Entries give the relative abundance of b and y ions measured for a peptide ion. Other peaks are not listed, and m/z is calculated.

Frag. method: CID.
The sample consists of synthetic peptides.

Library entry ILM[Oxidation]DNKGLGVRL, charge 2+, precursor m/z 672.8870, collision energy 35
m/z:607.340 y:100 ann:b11(2+)
m/z:616.345 y:97 ann:y11(2+)
m/z:559.803 y:92 ann:y10(2+)
m/z:614.398 y:65 ann:y6
m/z:856.536 y:40 ann:y8
m/z:444.293 y:30 ann:y4
m/z:971.563 y:23 ann:y9
m/z:489.238 y:23 ann:b4
m/z:742.493 y:22 ann:y7
m/z:557.377 y:18 ann:y5
m/z:901.481 y:18 ann:b8
m/z:227.175 y:16 ann:b2
m/z:288.203 y:13 ann:y2
m/z:428.772 y:13 ann:y8(2+)
m/z:731.376 y:13 ann:b6
m/z:1118.599 y:12 ann:y10
m/z:603.281 y:11 ann:b5
m/z:374.211 y:10 ann:b3
m/z:1057.571 y:9 ann:b10
m/z:958.503 y:7 ann:b9
m/z:529.289 y:7 ann:b10(2+)
m/z:366.191 y:5 ann:b6(2+)
m/z:387.271 y:4 ann:y3
m/z:1213.672 y:2 ann:b11
m/z:788.397 y:2 ann:b7
m/z:1231.683 y:1 ann:y11

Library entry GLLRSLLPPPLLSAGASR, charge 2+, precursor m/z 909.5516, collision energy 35
m/z:1065.605 y:100 ann:y11
m/z:753.498 y:53 ann:b7
m/z:881.041 y:39 ann:y17(2+)
m/z:1378.805 y:23 ann:y14
m/z:1178.689 y:19 ann:y12
m/z:527.330 y:17 ann:b5
m/z:871.500 y:17 ann:y9
m/z:774.447 y:14 ann:y8
m/z:1291.773 y:14 ann:y13
m/z:824.499 y:13 ann:y16(2+)
m/z:640.414 y:13 ann:b6
m/z:767.957 y:11 ann:y15(2+)
m/z:968.552 y:11 ann:y10
m/z:579.374 y:11 ann:b11(2+)
m/z:440.298 y:10 ann:b4
m/z:778.980 y:9 ann:b16(2+)
m/z:1270.825 y:8 ann:b12
m/z:1157.740 y:8 ann:b11
m/z:822.496 y:7 ann:b17(2+)
m/z:461.247 y:6 ann:y5
m/z:661.363 y:6 ann:y7
m/z:679.432 y:5 ann:b13(2+)
m/z:850.551 y:5 ann:b8
m/z:1485.915 y:5 ann:b15
m/z:1643.984 y:5 ann:b17
m/z:1428.894 y:5 ann:b14
m/z:743.461 y:5 ann:b15(2+)
m/z:635.916 y:5 ann:b12(2+)
m/z:522.832 y:5 ann:b10(2+)
m/z:689.906 y:4 ann:y14(2+)
m/z:1044.656 y:4 ann:b10
m/z:548.279 y:4 ann:y6
m/z:947.604 y:4 ann:b9
m/z:284.197 y:3 ann:b3
m/z:1357.857 y:3 ann:b13
m/z:474.305 y:3 ann:b9(2+)
m/z:646.390 y:3 ann:y13(2+)
m/z:714.951 y:3 ann:b14(2+)
m/z:1556.952 y:3 ann:b16
m/z:533.306 y:2 ann:y11(2+)
m/z:436.253 y:2 ann:y9(2+)
m/z:333.188 y:1 ann:y3
m/z:390.210 y:1 ann:y4
m/z:262.151 y:1 ann:y2
m/z:1534.906 y:1 ann:y15

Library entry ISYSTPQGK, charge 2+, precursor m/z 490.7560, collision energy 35
m/z:780.389 y:100 ann:y7
m/z:617.325 y:35 ann:y6
m/z:201.123 y:32 ann:b2
m/z:429.246 y:24 ann:y4
m/z:867.421 y:23 ann:y8
m/z:390.698 y:20 ann:y7(2+)
m/z:530.293 y:19 ann:y5
m/z:451.219 y:14 ann:b4
m/z:364.187 y:5 ann:b3
m/z:552.266 y:4 ann:b5
m/z:204.134 y:3 ann:y2
m/z:434.214 y:3 ann:y8(2+)
m/z:777.378 y:2 ann:b7
m/z:834.399 y:1 ann:b8
m/z:147.113 y:1 ann:y1
m/z:649.319 y:1 ann:b6
m/z:215.126 y:1 ann:y4(2+)
m/z:332.193 y:1 ann:y3
m/z:309.166 y:1 ann:y6(2+)

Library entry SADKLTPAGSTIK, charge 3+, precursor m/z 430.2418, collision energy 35
m/z:337.198 y:100 ann:y7(2+)
m/z:616.330 y:35 ann:b6
m/z:565.824 y:34 ann:y11(2+)
m/z:505.298 y:17 ann:y5
m/z:673.388 y:15 ann:y7
m/z:308.669 y:13 ann:b6(2+)
m/z:392.714 y:10 ann:b8(2+)
m/z:402.198 y:9 ann:b4
m/z:421.224 y:7 ann:b9(2+)
m/z:576.335 y:7 ann:y6
m/z:159.076 y:5 ann:b2
m/z:357.195 y:5 ann:b7(2+)
m/z:387.721 y:3 ann:y8(2+)
m/z:515.264 y:3 ann:b11(2+)
m/z:515.282 y:3 ann:b5
m/z:601.343 y:2 ann:y12(2+)
m/z:508.311 y:2 ann:y10(2+)
m/z:448.277 y:1 ann:y4
m/z:361.245 y:1 ann:y3
m/z:147.113 y:1 ann:y1
m/z:571.806 y:1 ann:b12(2+)
m/z:274.103 y:1 ann:b3
m/z:774.436 y:1 ann:y8
m/z:253.153 y:1 ann:y5(2+)
m/z:464.740 y:1 ann:b10(2+)
m/z:258.145 y:1 ann:b5(2+)
m/z:713.383 y:1 ann:b7
m/z:784.420 y:1 ann:b8
m/z:260.197 y:1 ann:y2
m/z:444.263 y:1 ann:y9(2+)
m/z:201.603 y:1 ann:b4(2+)
m/z:887.520 y:1 ann:y9
m/z:181.126 y:1 ann:y3(2+)
m/z:288.671 y:1 ann:y6(2+)
m/z:224.642 y:1 ann:y4(2+)
m/z:841.441 y:1 ann:b9
m/z:1029.521 y:1 ann:b11

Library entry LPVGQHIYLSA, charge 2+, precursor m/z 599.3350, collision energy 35
m/z:554.811 y:100 ann:b10(2+)
m/z:511.295 y:59 ann:b9(2+)
m/z:454.753 y:57 ann:b8(2+)
m/z:1021.583 y:43 ann:b9
m/z:908.499 y:41 ann:b8
m/z:542.793 y:40 ann:y10(2+)
m/z:745.436 y:32 ann:b7
m/z:632.352 y:13 ann:b6
m/z:453.234 y:11 ann:y4
m/z:888.457 y:10 ann:y8
m/z:987.526 y:8 ann:y9
m/z:290.171 y:8 ann:y3
m/z:703.377 y:7 ann:y6
m/z:177.087 y:6 ann:y2
m/z:566.318 y:5 ann:y5
m/z:495.293 y:4 ann:b5
m/z:373.221 y:4 ann:b7(2+)
m/z:494.267 y:4 ann:y9(2+)
m/z:310.213 y:3 ann:b3
m/z:1084.579 y:2 ann:y10
m/z:211.144 y:2 ann:b2
m/z:367.234 y:2 ann:b4
m/z:831.436 y:2 ann:y7
m/z:1108.615 y:1 ann:b10

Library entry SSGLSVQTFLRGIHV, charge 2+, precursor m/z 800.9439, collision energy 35
m/z:742.404 y:100 ann:b14(2+)
m/z:1346.743 y:70 ann:b13
m/z:1070.611 y:31 ann:y9
m/z:942.552 y:26 ann:y8
m/z:713.912 y:15 ann:y13(2+)
m/z:581.352 y:15 ann:y5
m/z:255.145 y:15 ann:y2
m/z:1176.637 y:13 ann:b11
m/z:841.504 y:13 ann:y7
m/z:628.859 y:11 ann:y11(2+)
m/z:1256.711 y:11 ann:y11
m/z:694.436 y:11 ann:y6
m/z:1169.679 y:8 ann:y10
m/z:685.401 y:6 ann:y12(2+)
m/z:585.343 y:5 ann:y10(2+)
m/z:425.251 y:5 ann:y4
m/z:659.336 y:5 ann:b7
m/z:757.428 y:4 ann:y14(2+)
m/z:1233.659 y:4 ann:b12
m/z:617.333 y:4 ann:b12(2+)
m/z:535.809 y:3 ann:y9(2+)
m/z:760.384 y:3 ann:b8
m/z:345.177 y:2 ann:b4
m/z:432.209 y:2 ann:b5
m/z:673.875 y:2 ann:b13(2+)
m/z:368.229 y:2 ann:y3
m/z:1020.536 y:1 ann:b10
m/z:907.452 y:1 ann:b9
m/z:531.277 y:1 ann:b6
m/z:588.822 y:1 ann:b11(2+)
m/z:232.093 y:1 ann:b3
m/z:1426.817 y:1 ann:y13
m/z:1369.795 y:1 ann:y12

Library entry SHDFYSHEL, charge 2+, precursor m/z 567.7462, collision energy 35
m/z:502.199 y:100 ann:b8(2+)
m/z:910.394 y:47 ann:y7
m/z:225.098 y:34 ann:b2
m/z:795.367 y:18 ann:y6
m/z:437.678 y:16 ann:b7(2+)
m/z:340.125 y:12 ann:b3
m/z:524.230 y:12 ann:y8(2+)
m/z:485.235 y:11 ann:y4
m/z:243.121 y:9 ann:y4(2+)
m/z:874.348 y:9 ann:b7
m/z:650.257 y:8 ann:b5
m/z:648.299 y:8 ann:y5
m/z:487.194 y:8 ann:b4
m/z:398.187 y:6 ann:y6(2+)
m/z:398.203 y:6 ann:y3
m/z:737.289 y:5 ann:b6
m/z:261.145 y:2 ann:y2
m/z:244.100 y:1 ann:b4(2+)
m/z:1003.390 y:1 ann:b8
m/z:369.148 y:1 ann:b6(2+)
m/z:1047.453 y:1 ann:y8

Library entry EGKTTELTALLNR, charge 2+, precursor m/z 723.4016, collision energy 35
m/z:687.415 y:100 ann:y6
m/z:1131.637 y:90 ann:y10
m/z:800.499 y:87 ann:y7
m/z:1030.589 y:76 ann:y9
m/z:630.370 y:64 ann:y11(2+)
m/z:586.367 y:59 ann:y5
m/z:929.541 y:57 ann:y8
m/z:658.880 y:50 ann:y12(2+)
m/z:515.330 y:43 ann:y4
m/z:402.246 y:37 ann:y3
m/z:289.162 y:21 ann:y2
m/z:646.304 y:20 ann:b6
m/z:931.473 y:20 ann:b9
m/z:759.388 y:18 ann:b7
m/z:1044.557 y:18 ann:b10
m/z:416.214 y:16 ann:b4
m/z:517.262 y:14 ann:b5
m/z:860.436 y:12 ann:b8
m/z:1157.641 y:12 ann:b11
m/z:315.166 y:9 ann:b3
m/z:380.198 y:7 ann:b7(2+)
m/z:1271.684 y:6 ann:b12
m/z:566.322 y:3 ann:y10(2+)
m/z:465.274 y:2 ann:y8(2+)
m/z:344.211 y:2 ann:y6(2+)
m/z:636.346 y:2 ann:b12(2+)
m/z:1259.732 y:1 ann:y11
m/z:579.324 y:1 ann:b11(2+)
m/z:466.240 y:1 ann:b9(2+)
m/z:1316.753 y:1 ann:y12

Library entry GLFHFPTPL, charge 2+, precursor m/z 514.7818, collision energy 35
m/z:800.409 y:100 ann:b7
m/z:229.155 y:69 ann:y2
m/z:449.235 y:21 ann:b8(2+)
m/z:427.255 y:17 ann:y4
m/z:602.309 y:7 ann:b5
m/z:858.451 y:4 ann:y7
m/z:330.202 y:4 ann:y3
m/z:455.240 y:4 ann:b4
m/z:699.361 y:3 ann:b6
m/z:574.324 y:3 ann:y5
m/z:897.462 y:3 ann:b8
m/z:429.729 y:3 ann:y7(2+)
m/z:711.382 y:2 ann:y6
m/z:171.113 y:2 ann:b2
m/z:318.181 y:1 ann:b3
m/z:356.195 y:1 ann:y6(2+)
m/z:228.124 y:1 ann:b4(2+)
m/z:350.184 y:1 ann:b6(2+)

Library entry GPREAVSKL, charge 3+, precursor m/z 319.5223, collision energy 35
m/z:347.229 y:100 ann:y3
m/z:305.669 y:43 ann:b6(2+)
m/z:446.297 y:37 ann:y4
m/z:256.135 y:31 ann:b5(2+)
m/z:223.652 y:19 ann:y4(2+)
m/z:511.262 y:16 ann:b5
m/z:401.743 y:11 ann:y7(2+)
m/z:440.225 y:7 ann:b4
m/z:220.616 y:5 ann:b4(2+)
m/z:413.233 y:5 ann:b8(2+)
m/z:259.171 y:4 ann:y5(2+)
m/z:517.334 y:4 ann:y5
m/z:311.183 y:4 ann:b3
m/z:260.197 y:3 ann:y2
m/z:155.081 y:2 ann:b2
m/z:132.102 y:2 ann:y1
m/z:349.185 y:2 ann:b7(2+)
m/z:450.269 y:2 ann:y8(2+)
m/z:610.331 y:1 ann:b6
m/z:174.118 y:1 ann:y3(2+)
m/z:156.095 y:1 ann:b3(2+)
m/z:697.363 y:1 ann:b7

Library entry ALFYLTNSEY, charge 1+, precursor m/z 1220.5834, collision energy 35
m/z:1039.510 y:100 ann:b9
m/z:910.467 y:67 ann:b8
m/z:709.392 y:47 ann:b6
m/z:889.394 y:44 ann:y7
m/z:608.344 y:40 ann:b5
m/z:823.435 y:30 ann:b7
m/z:726.330 y:26 ann:y6
m/z:1036.462 y:22 ann:y8
m/z:613.246 y:21 ann:y5
m/z:495.260 y:20 ann:b4
m/z:512.199 y:8 ann:y4
m/z:398.156 y:2 ann:y3
m/z:1149.546 y:2 ann:y9

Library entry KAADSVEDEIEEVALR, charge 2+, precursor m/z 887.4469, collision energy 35
m/z:1202.590 y:100 ann:y10
m/z:1388.690 y:80 ann:y12
m/z:1073.547 y:73 ann:y9
m/z:958.520 y:69 ann:y8
m/z:816.373 y:40 ann:b8
m/z:716.394 y:39 ann:y6
m/z:829.478 y:37 ann:y7
m/z:1301.658 y:28 ann:y11
m/z:587.351 y:27 ann:y5
m/z:386.203 y:23 ann:b4
m/z:1574.754 y:23 ann:y14
m/z:1645.792 y:21 ann:y15
m/z:1503.717 y:20 ann:y13
m/z:458.309 y:20 ann:y4
m/z:701.346 y:15 ann:b7
m/z:572.304 y:15 ann:b6
m/z:359.240 y:14 ann:y3
m/z:1058.500 y:14 ann:b10
m/z:1316.585 y:12 ann:b12
m/z:1415.654 y:12 ann:b13
m/z:1187.543 y:11 ann:b11
m/z:945.416 y:10 ann:b9
m/z:1599.775 y:7 ann:b15
m/z:1486.691 y:6 ann:b14
m/z:823.399 y:6 ann:y15(2+)
m/z:473.212 y:4 ann:b9(2+)
m/z:473.235 y:4 ann:b5
m/z:537.277 y:4 ann:y9(2+)
m/z:271.176 y:3 ann:b3
m/z:288.203 y:3 ann:y2
m/z:752.362 y:2 ann:y13(2+)
m/z:800.391 y:1 ann:b15(2+)
m/z:694.849 y:1 ann:y12(2+)
m/z:658.796 y:1 ann:b12(2+)
m/z:743.849 y:1 ann:b14(2+)
m/z:594.275 y:1 ann:b11(2+)
m/z:708.330 y:1 ann:b13(2+)
m/z:787.881 y:1 ann:y14(2+)
m/z:651.333 y:1 ann:y11(2+)

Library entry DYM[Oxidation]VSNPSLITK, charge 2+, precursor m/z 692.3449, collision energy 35
m/z:859.488 y:100 ann:y8
m/z:658.413 y:87 ann:y6
m/z:553.300 y:59 ann:y10(2+)
m/z:958.557 y:48 ann:y9
m/z:426.133 y:43 ann:b3
m/z:772.456 y:38 ann:y7
m/z:1136.529 y:36 ann:b10
m/z:525.201 y:32 ann:b4
m/z:612.233 y:19 ann:b5
m/z:248.160 y:18 ann:y2
m/z:726.276 y:18 ann:b6
m/z:361.245 y:14 ann:y3
m/z:1023.445 y:13 ann:b9
m/z:634.831 y:10 ann:y11(2+)
m/z:1105.592 y:8 ann:y10
m/z:1237.577 y:7 ann:b11
m/z:474.329 y:5 ann:y4
m/z:910.361 y:3 ann:b8
m/z:561.361 y:3 ann:y5
m/z:823.329 y:2 ann:b7
m/z:279.098 y:1 ann:b2
m/z:430.248 y:1 ann:y8(2+)
m/z:329.710 y:1 ann:y6(2+)

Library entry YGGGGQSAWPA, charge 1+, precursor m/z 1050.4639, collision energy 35
m/z:864.363 y:100 ann:b9
m/z:961.416 y:16 ann:b10
m/z:678.284 y:8 ann:b8
m/z:520.215 y:8 ann:b6
m/z:607.247 y:2 ann:b7
m/z:830.379 y:1 ann:y9
m/z:373.187 y:1 ann:y3
m/z:659.315 y:1 ann:y6
m/z:335.135 y:1 ann:b4
m/z:716.336 y:1 ann:y7
m/z:887.401 y:1 ann:y10
m/z:531.256 y:1 ann:y5
m/z:773.358 y:1 ann:y8
m/z:444.224 y:1 ann:y4
m/z:392.156 y:1 ann:b5